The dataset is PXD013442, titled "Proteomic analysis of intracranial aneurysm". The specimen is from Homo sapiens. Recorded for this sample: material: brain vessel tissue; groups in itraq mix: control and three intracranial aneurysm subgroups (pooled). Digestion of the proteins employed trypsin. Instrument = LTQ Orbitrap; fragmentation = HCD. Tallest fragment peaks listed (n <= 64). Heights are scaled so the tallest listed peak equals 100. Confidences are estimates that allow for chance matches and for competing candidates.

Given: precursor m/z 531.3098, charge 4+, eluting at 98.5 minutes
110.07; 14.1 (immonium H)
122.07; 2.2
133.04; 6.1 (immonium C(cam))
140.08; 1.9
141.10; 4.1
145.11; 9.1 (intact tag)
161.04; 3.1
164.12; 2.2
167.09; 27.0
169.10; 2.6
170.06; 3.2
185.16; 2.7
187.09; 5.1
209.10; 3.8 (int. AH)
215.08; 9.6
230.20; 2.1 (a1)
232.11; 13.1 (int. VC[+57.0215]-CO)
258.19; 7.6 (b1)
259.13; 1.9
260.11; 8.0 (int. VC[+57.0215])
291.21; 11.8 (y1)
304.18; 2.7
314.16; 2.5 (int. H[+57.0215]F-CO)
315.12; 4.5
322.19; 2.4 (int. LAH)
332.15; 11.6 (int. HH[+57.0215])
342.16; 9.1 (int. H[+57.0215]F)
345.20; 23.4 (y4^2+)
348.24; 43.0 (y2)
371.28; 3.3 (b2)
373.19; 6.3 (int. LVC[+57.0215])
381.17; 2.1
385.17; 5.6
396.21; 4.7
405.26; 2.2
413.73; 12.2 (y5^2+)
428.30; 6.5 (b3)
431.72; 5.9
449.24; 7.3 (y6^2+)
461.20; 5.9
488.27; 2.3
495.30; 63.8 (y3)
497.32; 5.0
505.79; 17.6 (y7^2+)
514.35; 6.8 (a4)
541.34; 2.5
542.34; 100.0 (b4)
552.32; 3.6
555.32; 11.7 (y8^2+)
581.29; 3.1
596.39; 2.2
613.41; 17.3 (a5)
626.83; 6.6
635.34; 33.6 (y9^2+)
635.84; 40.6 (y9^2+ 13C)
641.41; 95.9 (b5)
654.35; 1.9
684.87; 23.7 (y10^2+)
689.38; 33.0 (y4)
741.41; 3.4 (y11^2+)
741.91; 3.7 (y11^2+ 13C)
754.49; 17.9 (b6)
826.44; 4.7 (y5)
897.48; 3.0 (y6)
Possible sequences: {"[+144.1021]-LLGNVLVC[+57.0215]VLAHH[+57.0215]FGK[+144.1021]": 0.75}